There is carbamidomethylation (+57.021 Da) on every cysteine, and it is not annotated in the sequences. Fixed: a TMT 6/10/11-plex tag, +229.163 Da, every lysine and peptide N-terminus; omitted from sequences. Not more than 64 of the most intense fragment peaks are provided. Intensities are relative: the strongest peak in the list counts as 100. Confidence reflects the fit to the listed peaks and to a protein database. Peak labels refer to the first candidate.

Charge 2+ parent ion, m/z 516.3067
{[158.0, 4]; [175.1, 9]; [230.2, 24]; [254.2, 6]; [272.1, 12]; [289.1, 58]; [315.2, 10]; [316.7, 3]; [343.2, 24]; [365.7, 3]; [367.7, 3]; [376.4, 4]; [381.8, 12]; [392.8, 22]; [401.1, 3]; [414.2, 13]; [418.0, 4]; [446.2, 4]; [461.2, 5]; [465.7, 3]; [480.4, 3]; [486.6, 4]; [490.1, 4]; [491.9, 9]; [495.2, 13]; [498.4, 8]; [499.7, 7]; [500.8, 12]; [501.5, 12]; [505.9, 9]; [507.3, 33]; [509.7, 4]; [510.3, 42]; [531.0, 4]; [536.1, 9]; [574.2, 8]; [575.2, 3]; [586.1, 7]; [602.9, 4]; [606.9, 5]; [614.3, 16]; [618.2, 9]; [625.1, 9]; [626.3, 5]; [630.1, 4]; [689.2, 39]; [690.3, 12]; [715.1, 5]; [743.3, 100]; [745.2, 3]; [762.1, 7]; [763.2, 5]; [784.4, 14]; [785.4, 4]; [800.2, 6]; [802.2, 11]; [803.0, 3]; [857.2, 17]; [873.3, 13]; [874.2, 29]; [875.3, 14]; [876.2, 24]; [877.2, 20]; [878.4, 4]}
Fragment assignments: 175.1 -> y1, 289.1 -> y3, 418.0 -> y4, 618.2 -> y6, 689.2 -> y7, 343.2 -> b1, 414.2 -> b2, 614.3 -> b4, 743.3 -> b5, 158.0 -> y1-NH3, 401.1 -> y4-NH3, 315.2 -> a1, 507.3 -> precursor-H2O(2+), 690.3 -> y7+i
Proposed peptide: IASLEGGR (0.99)
Chemical formula: C41[13C]4H79N12[15N]O14; Calculated monoisotopic mass: 1030.5974 Da; Precursor mass error: +1.4 ppm; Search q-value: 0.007; Protein: Transmembrane protein 132A (Tmem132a, Q922P8); Protein positions: 587-594; Protein's organism: Mus musculus; Residues the ladder does not order: S3-L4

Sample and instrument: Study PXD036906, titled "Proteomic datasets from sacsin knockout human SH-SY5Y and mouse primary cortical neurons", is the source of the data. The material is from Mus musculus. Peptides were produced with trypsin as the protease. These are CID spectra. Fragments were measured at unit resolution, so match them within 0.5 m/z.